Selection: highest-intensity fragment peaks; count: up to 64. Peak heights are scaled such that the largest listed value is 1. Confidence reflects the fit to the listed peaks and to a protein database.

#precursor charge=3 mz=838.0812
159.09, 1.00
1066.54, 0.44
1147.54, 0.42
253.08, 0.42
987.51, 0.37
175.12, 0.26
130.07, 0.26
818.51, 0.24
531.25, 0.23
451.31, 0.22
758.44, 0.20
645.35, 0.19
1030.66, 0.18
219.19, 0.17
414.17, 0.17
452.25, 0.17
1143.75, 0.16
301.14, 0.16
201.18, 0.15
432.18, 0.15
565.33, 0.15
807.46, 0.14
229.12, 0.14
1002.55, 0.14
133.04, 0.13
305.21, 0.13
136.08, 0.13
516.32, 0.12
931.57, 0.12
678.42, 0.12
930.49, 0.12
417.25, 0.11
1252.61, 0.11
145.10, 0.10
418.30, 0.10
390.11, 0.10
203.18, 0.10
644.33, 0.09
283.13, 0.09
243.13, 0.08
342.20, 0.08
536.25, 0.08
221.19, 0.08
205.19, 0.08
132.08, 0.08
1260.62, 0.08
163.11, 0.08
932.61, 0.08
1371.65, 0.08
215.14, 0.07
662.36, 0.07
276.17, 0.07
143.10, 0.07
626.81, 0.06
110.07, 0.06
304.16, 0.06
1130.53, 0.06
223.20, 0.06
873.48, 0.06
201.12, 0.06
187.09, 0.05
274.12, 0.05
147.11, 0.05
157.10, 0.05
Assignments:
175.12: y1 +R
304.16: y2 +E
417.25: y3 +L
516.32: y4 +V
645.35: y5 +E
758.44: y6 +I
873.48: y7 +D
930.49: y8 +G
987.51: y9 +G
1147.54: y10 +C(+57.02)
1260.62: y11 +L
452.25: b1 +(+304.21)-M(+15.99)
565.33: b2 +I
678.42: b3 +L
807.46: b4 +E
1066.54: b7 +SGD
1252.61: b8 +W
1130.53: y10-NH3
1002.55: b7-CH4SO
201.12: int(DI-CO)
215.14: int(LE-CO)
229.12: int(DI)
243.13: int(LE)
274.12: int(LC(+57.02))
342.20: int(IEV)
390.11: int(C(+57.02)GGD)
133.04: imm(C(cam))
159.09: imm(W)
Candidate: (+304.21)-M(+15.99)ILESGDWLC(+57.02)GGDIEVLER [99%]
Mods: an iTRAQ 8-plex tag on the N-terminus, oxidation on M1 and carbamidomethylation on C10
Molecular formula: C101[13C]7H174N27[15N]O36S2
Mass error: -3.0 ppm
Explained intensity: 53%
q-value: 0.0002
Source protein: Putative bifunctional 3 (C7M84_024579, A0A423U0M4)
Organism: Penaeus vannamei
Observed mass: 2511.222 Da
Residues whose order the peaks leave open: S5-D7

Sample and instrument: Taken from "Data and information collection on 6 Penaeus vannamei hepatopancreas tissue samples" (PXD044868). Derived from Penaeus vannamei. Protease for the digest: trypsin. Acquisition instrument: Q Exactive HF.